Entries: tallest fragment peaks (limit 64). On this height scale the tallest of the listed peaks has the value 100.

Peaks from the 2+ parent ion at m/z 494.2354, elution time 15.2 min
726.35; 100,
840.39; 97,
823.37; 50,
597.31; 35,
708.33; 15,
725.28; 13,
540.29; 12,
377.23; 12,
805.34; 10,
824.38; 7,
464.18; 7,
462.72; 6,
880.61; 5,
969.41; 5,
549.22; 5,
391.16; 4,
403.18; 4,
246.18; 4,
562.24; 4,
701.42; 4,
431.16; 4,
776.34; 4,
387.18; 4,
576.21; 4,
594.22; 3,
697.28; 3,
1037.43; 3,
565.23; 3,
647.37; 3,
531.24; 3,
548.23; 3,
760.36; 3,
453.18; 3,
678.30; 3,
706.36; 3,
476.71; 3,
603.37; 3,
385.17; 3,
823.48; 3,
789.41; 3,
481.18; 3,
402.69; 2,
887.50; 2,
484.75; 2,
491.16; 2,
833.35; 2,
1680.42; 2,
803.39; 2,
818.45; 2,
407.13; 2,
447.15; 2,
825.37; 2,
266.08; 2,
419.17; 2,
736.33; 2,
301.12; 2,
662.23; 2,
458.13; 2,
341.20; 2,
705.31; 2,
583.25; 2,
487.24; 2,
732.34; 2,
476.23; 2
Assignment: FNEGYMVK (firm)
Chemical formula: C45H66N10O13S; Precursor mass error: +3.1 ppm; Order not fixed by the main ion series: V7-K8
Annotated peaks: 246.18: y2, 377.23: y3, 391.16: b3, 431.16: b4-NH3, 464.18: int(NEGY), 481.18: int(EGYM), 540.29: y4, 594.22: b5-NH3, 597.31: y5, 708.33: y6-H2O, 726.35: y6, 823.37: y7-NH3, 840.39: y7

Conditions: Derived from Phytophthora nicotianae. The digestion used trypsin. Instrument = timsTOF Pro.